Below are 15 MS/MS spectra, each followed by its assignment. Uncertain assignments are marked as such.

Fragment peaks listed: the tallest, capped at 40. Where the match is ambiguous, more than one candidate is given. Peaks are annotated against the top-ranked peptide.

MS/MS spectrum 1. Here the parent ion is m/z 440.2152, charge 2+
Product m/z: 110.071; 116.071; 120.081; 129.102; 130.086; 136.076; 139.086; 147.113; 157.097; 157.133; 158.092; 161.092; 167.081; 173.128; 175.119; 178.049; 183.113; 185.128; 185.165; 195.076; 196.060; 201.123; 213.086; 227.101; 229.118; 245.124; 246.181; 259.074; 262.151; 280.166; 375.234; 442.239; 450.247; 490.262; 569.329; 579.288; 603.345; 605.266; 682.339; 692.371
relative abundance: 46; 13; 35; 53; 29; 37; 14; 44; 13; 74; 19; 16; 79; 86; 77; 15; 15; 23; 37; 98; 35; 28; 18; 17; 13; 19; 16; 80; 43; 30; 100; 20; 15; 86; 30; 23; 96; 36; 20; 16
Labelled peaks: 175.119 (y1), 262.151 (y2), 375.234 (y3), 490.262 (y4), 603.345 (y5), 158.092 (y1-NH3), 245.124 (y2-NH3), 213.086 (b2-CH4SO), 259.074 (b2-H2O)
Peptide: EM[Oxidation]LDLSR, probable, 95%
Monoisotopic mass: 878.4168 Da
Mass error: -1.0 ppm
Bonds covered: 5 of 6

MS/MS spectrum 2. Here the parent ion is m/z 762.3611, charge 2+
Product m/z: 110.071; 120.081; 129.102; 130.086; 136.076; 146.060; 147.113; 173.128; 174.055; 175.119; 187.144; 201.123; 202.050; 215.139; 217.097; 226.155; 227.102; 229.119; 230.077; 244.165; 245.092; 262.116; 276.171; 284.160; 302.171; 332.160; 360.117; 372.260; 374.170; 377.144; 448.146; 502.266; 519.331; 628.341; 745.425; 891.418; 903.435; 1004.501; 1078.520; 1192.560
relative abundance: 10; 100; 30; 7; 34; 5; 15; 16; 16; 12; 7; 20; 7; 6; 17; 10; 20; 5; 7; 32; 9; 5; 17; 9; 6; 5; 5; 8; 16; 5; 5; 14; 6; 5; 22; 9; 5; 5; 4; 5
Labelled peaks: none made
Peptide: no peptide assigned

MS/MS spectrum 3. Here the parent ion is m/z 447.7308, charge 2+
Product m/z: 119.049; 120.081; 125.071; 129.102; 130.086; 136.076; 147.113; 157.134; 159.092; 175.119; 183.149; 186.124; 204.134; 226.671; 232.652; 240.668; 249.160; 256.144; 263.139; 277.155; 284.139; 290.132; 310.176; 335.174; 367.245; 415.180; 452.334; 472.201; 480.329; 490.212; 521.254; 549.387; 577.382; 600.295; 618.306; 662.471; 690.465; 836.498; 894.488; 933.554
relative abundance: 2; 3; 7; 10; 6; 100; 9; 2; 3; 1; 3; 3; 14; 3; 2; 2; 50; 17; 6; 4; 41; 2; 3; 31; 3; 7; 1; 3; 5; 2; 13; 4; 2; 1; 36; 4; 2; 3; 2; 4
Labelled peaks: 147.113 (y1), 204.134 (y2), 335.174 (y3), 521.254 (y4), 618.306 (y5), 277.155 (b2), 129.102 (y1-H2O), 130.086 (y1-NH3), 186.124 (y2-H2O), 249.160 (a2), 256.144 (int PW-CO), 284.139 (int PW), 415.180 (int PWM), 472.201 (int PWMG), 136.076 (imm(Y)), 159.092 (imm(W))
Peptide: YLPWMGK, probable, 95%
Monoisotopic mass: 893.4469 Da
Mass error: +0.1 ppm
Bonds covered: 5 of 6

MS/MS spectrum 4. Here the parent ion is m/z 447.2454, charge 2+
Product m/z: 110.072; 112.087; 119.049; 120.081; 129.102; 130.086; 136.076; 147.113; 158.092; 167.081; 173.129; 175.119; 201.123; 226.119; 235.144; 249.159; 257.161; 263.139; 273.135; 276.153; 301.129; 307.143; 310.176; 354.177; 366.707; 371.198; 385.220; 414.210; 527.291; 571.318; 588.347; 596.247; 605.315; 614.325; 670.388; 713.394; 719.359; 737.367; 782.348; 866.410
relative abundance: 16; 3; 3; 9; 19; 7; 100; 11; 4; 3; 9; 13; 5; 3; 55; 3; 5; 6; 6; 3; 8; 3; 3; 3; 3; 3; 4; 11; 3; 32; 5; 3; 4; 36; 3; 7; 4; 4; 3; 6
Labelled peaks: none made
Peptide: no confident match

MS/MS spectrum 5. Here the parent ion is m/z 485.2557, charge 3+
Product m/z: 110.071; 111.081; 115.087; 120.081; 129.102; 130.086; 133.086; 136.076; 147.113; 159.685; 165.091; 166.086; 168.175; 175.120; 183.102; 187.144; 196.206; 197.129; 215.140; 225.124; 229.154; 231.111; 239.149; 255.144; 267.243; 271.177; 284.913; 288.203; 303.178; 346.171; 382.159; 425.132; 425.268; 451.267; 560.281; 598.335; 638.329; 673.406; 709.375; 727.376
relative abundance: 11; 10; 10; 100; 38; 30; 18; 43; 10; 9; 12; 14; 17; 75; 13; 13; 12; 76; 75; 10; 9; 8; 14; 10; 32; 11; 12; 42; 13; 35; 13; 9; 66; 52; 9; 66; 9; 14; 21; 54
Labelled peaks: none made
Peptide: not identified

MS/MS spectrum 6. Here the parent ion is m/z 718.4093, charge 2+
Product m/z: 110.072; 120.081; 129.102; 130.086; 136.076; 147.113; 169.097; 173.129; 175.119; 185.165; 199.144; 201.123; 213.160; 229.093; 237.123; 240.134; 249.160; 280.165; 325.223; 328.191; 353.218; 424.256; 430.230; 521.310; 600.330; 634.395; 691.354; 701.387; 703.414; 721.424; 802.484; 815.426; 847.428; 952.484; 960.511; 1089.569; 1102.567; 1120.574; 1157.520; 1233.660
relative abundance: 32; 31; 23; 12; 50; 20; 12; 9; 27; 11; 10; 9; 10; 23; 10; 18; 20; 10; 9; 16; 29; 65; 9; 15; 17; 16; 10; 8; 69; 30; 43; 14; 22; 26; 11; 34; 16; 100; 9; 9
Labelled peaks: none made
Peptide: unidentified

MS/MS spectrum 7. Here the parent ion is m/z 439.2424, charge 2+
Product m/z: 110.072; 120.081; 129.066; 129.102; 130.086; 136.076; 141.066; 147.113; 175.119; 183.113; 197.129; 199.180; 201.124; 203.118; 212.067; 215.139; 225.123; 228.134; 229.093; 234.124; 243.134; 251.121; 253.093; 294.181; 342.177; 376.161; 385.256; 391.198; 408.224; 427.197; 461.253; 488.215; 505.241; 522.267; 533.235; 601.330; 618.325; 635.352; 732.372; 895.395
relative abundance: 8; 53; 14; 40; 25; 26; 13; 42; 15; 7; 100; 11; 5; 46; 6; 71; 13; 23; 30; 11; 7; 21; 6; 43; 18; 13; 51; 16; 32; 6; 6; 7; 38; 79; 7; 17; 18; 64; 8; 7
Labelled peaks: 147.113 (y1), 294.181 (y2), 408.224 (y3), 522.267 (y4), 635.352 (y5), 243.134 (b2), 129.102 (y1-H2O), 130.086 (y1-NH3), 391.198 (y3-NH3), 505.241 (y4-NH3), 618.325 (y5-NH3), 225.123 (b2-H2O), 215.139 (a2), 228.134 (int LN), 229.093 (int NN), 342.177 (int LNN), 376.161 (int NNF), 120.081 (imm(F))
Peptide: ELLNNFK, probable, 85%; or EILNNFK, unlikely, 10%
Monoisotopic mass: 876.4705 Da
Mass error: -0.3 ppm
Bonds covered: 5 of 6

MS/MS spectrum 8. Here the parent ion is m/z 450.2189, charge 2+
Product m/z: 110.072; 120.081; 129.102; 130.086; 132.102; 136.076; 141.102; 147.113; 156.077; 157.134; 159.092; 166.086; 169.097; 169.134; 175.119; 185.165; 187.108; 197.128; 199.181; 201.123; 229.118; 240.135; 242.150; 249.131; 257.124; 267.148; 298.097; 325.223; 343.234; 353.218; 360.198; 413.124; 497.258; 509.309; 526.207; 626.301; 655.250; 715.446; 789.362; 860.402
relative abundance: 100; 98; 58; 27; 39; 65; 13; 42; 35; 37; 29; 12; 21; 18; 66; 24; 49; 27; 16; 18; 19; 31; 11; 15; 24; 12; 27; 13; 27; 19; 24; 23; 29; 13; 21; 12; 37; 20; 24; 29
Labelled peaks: 132.102 (y1), 298.097 (b2), 413.124 (b3), 526.207 (b4), 655.250 (b5), 110.072 (imm(H))
Peptide: HC[Carbamidomethyl]DLEIL, probable, 85%
Monoisotopic mass: 898.4219 Da
Mass error: +1.5 ppm
Bonds covered: 5 of 6

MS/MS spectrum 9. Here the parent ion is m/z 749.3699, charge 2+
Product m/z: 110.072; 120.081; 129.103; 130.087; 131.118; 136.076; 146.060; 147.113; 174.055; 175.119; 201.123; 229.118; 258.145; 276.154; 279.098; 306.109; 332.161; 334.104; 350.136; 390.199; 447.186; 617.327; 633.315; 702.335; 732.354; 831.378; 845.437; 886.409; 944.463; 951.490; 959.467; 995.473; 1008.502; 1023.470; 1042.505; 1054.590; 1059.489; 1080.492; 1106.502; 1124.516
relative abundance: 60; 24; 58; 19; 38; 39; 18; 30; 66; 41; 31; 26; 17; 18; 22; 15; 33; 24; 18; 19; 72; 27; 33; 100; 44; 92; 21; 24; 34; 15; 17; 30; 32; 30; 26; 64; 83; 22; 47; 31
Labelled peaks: none made
Peptide: none found

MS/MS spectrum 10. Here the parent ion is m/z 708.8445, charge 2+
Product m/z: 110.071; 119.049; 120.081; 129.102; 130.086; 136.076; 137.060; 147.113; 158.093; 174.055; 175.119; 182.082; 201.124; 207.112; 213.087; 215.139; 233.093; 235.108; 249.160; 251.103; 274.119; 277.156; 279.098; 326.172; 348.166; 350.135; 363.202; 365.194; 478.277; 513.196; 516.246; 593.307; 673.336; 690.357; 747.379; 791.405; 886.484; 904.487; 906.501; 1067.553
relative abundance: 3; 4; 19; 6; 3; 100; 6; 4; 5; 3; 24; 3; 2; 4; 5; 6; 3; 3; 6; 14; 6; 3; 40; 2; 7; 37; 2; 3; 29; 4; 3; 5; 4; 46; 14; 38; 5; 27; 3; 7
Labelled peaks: none made
Peptide: none found

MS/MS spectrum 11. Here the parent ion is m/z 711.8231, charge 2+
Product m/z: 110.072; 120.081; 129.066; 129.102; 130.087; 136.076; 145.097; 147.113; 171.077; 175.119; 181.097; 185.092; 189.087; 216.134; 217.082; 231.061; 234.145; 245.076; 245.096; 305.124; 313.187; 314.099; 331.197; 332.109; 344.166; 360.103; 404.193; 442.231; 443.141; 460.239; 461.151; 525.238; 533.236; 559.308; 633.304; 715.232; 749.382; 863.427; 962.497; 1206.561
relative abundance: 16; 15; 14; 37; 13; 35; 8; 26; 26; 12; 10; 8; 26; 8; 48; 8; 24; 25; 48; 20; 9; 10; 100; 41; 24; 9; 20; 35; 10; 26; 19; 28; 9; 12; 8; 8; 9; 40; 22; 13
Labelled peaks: 147.113 (y1), 234.145 (y2), 331.197 (y3), 460.239 (y4), 1206.561 (y12), 217.082 (b2), 129.102 (y1-H2O), 130.087 (y1-NH3), 216.134 (y2-H2O), 313.187 (y3-H2O), 442.231 (y4-H2O), 189.087 (a2)
Peptide: TDGNANSTTTEPSK, probable, 85%
Monoisotopic mass: 1421.6270 Da
Mass error: +3.2 ppm
Bonds covered: 5 of 13

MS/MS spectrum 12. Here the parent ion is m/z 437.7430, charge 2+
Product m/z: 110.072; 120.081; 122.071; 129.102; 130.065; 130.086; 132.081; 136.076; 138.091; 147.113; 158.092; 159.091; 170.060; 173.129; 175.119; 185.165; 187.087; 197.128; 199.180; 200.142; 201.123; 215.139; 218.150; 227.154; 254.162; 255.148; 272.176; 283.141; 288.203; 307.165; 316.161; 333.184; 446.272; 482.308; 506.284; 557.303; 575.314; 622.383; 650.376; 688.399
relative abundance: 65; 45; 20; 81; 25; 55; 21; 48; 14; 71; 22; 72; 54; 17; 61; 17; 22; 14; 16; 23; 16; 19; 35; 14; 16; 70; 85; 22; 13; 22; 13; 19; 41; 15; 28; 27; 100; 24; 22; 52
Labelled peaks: 175.119 (y1), 288.203 (y2), 446.272 (y4), 575.314 (y5), 688.399 (y6), 158.092 (y1-NH3), 557.303 (y5-H2O), 272.176 (a2), 159.091 (imm(W))
Peptide: WLESALR, probable, 85%
Monoisotopic mass: 873.4709 Da
Mass error: +0.7 ppm
Bonds covered: 5 of 6

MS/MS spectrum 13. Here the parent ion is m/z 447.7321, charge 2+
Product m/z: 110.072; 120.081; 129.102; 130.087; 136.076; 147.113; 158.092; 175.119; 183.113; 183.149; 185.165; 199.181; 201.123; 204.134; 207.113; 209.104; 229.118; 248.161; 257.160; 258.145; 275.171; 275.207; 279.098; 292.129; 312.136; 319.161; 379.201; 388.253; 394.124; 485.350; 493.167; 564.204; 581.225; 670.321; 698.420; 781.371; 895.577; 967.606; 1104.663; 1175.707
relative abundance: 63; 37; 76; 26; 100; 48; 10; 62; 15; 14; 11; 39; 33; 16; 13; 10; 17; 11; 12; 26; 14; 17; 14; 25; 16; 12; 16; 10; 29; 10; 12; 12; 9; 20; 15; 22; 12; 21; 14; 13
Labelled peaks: 147.113 (y1), 275.171 (y2), 388.253 (y3), 781.371 (y6), 229.118 (b2), 129.102 (y1-H2O), 130.087 (y1-NH3), 257.160 (y2-H2O), 258.145 (y2-NH3), 201.123 (a2), 394.124 (int DYD), 136.076 (imm(Y))
Peptide: IDYDIQK, probable, 90%
Monoisotopic mass: 893.4494 Da
Mass error: +0.2 ppm
Bonds covered: 5 of 6

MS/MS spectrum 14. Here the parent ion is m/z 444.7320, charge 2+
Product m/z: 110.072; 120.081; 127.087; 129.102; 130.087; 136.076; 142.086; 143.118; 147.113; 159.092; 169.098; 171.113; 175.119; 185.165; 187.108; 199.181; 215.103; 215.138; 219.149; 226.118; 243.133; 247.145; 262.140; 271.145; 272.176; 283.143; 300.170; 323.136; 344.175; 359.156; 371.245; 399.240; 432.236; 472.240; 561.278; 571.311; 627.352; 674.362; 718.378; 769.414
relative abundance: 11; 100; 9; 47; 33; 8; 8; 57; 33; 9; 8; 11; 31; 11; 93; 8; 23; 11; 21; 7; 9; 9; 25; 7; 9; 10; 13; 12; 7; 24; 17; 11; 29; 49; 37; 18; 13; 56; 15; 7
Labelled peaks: 175.119 (y1), 432.236 (y3), 561.278 (y4), 674.362 (y5), 215.103 (b2), 344.175 (y2-NH3), 187.108 (a2), 159.092 (imm(W))
Peptide: DVLEAWR, likely, 75%

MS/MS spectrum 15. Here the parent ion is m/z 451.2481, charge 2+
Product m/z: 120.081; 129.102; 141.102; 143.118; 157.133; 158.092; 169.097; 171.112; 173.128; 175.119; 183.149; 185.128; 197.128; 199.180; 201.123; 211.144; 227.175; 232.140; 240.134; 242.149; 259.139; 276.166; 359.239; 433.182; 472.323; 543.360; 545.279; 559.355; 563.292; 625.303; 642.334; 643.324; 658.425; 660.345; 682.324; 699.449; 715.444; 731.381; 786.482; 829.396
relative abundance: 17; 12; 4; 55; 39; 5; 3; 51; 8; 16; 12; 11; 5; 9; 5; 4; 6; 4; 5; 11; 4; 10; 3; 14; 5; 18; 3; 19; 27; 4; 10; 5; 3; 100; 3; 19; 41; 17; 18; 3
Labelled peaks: none made
Peptide: no reliable match

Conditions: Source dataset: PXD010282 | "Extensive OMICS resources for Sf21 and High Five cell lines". Species in the dataset: Spodoptera frugiperda and Trichoplusia ni. Cleaved with trypsin. Note that fragments of known charge are reported as if singly charged.